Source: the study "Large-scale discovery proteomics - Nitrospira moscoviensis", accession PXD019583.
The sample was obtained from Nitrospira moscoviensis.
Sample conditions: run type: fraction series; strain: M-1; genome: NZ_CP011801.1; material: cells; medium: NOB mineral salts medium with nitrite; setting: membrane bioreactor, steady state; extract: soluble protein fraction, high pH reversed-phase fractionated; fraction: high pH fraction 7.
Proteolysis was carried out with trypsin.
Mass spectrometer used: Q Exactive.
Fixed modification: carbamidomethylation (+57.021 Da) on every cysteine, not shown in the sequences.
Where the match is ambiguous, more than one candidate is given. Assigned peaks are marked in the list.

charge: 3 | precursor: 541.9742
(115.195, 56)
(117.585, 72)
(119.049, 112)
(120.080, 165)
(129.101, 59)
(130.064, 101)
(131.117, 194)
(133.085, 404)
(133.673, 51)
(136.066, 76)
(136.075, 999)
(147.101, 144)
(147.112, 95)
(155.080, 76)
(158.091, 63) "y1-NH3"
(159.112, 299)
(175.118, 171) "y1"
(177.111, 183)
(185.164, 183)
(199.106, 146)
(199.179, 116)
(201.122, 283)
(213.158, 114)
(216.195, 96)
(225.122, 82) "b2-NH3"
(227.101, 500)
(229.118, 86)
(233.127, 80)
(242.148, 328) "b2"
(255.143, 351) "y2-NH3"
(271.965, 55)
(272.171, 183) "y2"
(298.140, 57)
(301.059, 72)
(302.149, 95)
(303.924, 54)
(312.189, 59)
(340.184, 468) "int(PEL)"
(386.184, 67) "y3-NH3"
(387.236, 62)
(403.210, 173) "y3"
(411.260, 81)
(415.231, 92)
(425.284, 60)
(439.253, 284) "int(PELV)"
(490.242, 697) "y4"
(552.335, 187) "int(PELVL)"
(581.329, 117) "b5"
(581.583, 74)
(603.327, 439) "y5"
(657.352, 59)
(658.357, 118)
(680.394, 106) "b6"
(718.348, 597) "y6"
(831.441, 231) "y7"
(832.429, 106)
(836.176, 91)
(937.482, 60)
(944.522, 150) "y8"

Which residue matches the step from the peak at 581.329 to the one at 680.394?
The distance between the peaks is 99.065, which fits the residue mass of valine (V), 99.068.

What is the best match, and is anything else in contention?
LQPELVLLDISMPR - 0.99

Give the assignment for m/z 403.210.
That peak, m/z 403.210, is y3: the last 3 residues (MPR), charge 1+.

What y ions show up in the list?
y1, y2, y3, y4, y5, y6, y7 and y8.